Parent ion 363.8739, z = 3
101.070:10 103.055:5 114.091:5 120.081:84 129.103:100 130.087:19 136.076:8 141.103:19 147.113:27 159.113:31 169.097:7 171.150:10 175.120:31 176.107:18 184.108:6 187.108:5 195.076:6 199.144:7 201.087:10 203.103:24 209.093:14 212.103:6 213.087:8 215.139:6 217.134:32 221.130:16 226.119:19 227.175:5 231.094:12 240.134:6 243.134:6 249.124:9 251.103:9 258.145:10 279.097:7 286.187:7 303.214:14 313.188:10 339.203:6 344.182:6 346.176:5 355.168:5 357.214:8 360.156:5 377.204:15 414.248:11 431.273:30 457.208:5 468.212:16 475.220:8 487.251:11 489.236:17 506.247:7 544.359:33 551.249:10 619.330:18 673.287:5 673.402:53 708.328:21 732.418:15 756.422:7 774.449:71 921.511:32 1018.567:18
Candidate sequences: {"APFTEIQKR": "99%"}
Modified residues: none
Chemical formula: C49H80N14O14
Bonds covered: 8 of 8
Protein match: Uncharacterized protein (HMPREF9195_01223, A0AA87NUK7)
Precursor neutral mass: 1088.600 Da
Peaks accounted for: immonium F at 120.08, y(6)+ at 774.45, y(5)+ at 673.40, y(4)+ at 544.36, y(7)+ at 921.51, y(1)+ at 175.12, y(3)+ at 431.27, a(2)+ at 141.10, y(8)+ at 1018.57, y(2)+ at 303.21, y(3)-NH3+ at 414.25, immonium Q at 101.07, internal PFTE at 475.22, y(2)-NH3+ at 286.19, b(2)+ at 169.10, internal TEI at 344.18, internal PFT at 346.18
Probable co-eluting peptide: IDKILETEK/3 at m/z 363.55, with y(1)+ at 147.11, b(3)+ at 357.21, y(3)+ at 377.20, y(4)+ at 506.25, y(5)+ at 619.33, y(6)+ at 732.42

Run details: The sample: material: cell pellet. Enzyme used for proteolysis: trypsin. Spectra were acquired on Q Exactive.